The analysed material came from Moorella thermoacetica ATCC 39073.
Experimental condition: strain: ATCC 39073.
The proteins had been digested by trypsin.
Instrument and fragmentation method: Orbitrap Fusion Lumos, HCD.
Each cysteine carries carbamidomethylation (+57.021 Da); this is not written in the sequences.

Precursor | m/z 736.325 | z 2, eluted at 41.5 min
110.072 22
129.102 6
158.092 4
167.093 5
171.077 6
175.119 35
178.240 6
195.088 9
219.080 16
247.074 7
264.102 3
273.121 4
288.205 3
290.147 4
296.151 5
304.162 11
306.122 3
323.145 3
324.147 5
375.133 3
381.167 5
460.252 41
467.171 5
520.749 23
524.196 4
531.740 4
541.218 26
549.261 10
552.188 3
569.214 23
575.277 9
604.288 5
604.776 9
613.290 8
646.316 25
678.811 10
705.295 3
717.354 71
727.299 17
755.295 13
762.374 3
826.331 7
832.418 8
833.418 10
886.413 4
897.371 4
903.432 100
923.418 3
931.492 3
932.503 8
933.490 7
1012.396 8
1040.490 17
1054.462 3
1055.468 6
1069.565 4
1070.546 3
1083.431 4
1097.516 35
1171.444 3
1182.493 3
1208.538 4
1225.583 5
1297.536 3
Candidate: DMQGHWAADAVDR (0.99)
Modifications: none | Calculated mass: 1470.6310 Da | Share of listed intensity explained: 84% | Cleavages seen: 12 of 12 | Organism: Moorella thermoacetica | Measured neutral mass: 1470.635 Da
Peak labels: y1 at 175.119, y2 at 290.147, y4 at 460.252, y5 at 575.277, y6 at 646.316, y7 at 717.354, y8 at 903.432, y9 at 1040.490, y9++ at 520.749, y10 at 1097.516, y10++ at 549.261, y11 at 1225.583, y11++ at 613.290, y12++ at 678.811, b2 at 247.074, b3 at 375.133, b5 at 569.214, b6 at 755.295, b7 at 826.331, b8 at 897.371, b9 at 1012.396, b10 at 1083.431, b11 at 1182.493, b12 at 1297.536, y1-NH3 at 158.092, y2-NH3 at 273.121, y8-NH3 at 886.413, y11-NH3 at 1208.538, y11-H2O++ at 604.288, y11-NH3++ at 604.776, b5-NH3 at 552.188, a2 at 219.080, a5 at 541.218, a6 at 727.299, internal GH-CO at 167.093, internal GH at 195.088, internal HW-CO at 296.151, internal QGH at 323.145, internal HW at 324.147, internal GHW at 381.167, immonium H at 110.072